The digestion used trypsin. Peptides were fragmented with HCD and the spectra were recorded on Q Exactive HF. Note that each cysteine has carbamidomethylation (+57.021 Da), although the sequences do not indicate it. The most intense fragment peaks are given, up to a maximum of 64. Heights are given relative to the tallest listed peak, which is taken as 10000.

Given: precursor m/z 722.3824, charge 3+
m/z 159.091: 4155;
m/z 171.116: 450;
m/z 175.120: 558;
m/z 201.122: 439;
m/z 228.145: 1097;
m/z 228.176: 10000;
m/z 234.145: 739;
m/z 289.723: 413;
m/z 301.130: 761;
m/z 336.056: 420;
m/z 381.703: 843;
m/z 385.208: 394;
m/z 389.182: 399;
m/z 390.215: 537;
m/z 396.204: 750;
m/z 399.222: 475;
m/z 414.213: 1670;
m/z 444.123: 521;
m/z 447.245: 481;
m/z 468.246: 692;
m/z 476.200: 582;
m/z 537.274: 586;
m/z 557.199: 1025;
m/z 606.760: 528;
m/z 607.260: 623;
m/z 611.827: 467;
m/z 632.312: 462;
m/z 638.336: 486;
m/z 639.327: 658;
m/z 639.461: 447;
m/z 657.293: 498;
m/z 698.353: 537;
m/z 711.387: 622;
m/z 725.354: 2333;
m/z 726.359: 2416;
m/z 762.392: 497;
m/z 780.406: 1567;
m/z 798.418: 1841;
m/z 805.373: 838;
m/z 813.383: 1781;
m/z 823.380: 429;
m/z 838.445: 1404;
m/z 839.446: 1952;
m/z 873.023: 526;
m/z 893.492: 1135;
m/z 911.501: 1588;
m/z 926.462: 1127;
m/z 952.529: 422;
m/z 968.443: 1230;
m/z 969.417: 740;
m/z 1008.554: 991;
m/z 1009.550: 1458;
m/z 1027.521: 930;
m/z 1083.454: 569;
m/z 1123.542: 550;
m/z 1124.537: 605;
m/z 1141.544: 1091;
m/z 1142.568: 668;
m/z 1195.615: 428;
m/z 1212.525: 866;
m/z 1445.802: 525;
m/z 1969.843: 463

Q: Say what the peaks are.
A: b7 798.418, y7 813.383, b3 414.213, b8 911.501, b7-H2O 780.406, b8-H2O 893.492, y8 926.462, y10 1141.544, y9 1027.521, b2 301.130, b3-H2O 396.204, y2 234.145, y4 468.246, b6 711.387, y10-NH3 1124.537, y10-H2O 1123.542, y6 698.353, y14-H2O++ 762.392, b8-H2O++ 447.245, b11-NH3++ 611.827, PLSS internal 385.208

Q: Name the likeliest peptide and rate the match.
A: HYLPLSSILNTLDVMAYSK (confidence 99%)

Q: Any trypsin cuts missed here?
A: No.

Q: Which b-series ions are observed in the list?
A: b2, b3, b6, b7 and b8.

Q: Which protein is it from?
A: Beta-hexosaminidase (HEXA, A0A5F5PPC4), residues 179 to 197.

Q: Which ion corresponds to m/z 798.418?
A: Assignment for m/z 798.418: b7, i.e. the first 7 residues (HYLPLSS), charge 1+.